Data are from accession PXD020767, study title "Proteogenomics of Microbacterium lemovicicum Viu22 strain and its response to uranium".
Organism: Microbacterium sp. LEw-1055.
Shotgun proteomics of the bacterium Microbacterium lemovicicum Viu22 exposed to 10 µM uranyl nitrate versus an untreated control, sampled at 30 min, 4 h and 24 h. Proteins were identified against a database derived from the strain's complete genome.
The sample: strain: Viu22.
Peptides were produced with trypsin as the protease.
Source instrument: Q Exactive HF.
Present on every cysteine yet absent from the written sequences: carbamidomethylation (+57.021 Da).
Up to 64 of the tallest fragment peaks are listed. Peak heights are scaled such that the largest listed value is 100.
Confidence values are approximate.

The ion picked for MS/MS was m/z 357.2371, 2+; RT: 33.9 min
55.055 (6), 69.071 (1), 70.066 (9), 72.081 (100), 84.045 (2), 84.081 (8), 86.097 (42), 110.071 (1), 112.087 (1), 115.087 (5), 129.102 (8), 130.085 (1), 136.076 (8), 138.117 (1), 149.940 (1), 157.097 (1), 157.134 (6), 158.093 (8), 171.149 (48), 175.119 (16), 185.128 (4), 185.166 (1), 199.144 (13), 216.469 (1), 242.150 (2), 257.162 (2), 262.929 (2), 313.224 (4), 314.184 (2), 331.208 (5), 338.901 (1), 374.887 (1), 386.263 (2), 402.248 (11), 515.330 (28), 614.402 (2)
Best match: VVLAGVR, probability 90% or VVIAGVR, probability 10%
Formula: C32H60N10O8 | Error: +0.1 ppm | Intensity explained: 83% | Cleavages seen: 5 of 6 | Residues the ladder does not order: G5-V6
Peak annotations for the leading candidate: [(72.081, "Imm-V"), (86.097, "Imm-L/I"), (112.087, "Imm-R-NH3"), (129.102, "internal-GV-CO"), (157.097, "internal-GV"), (157.134, "internal-LA-CO"), (158.093, "y1-NH3"), (171.149, "a2"), (175.119, "y1"), (185.128, "internal-LA"), (199.144, "b2"), (242.150, "internal-LAG"), (257.162, "y2-NH3"), (314.184, "y3-NH3"), (331.208, "y3"), (402.248, "y4"), (515.330, "y5"), (614.402, "y6")]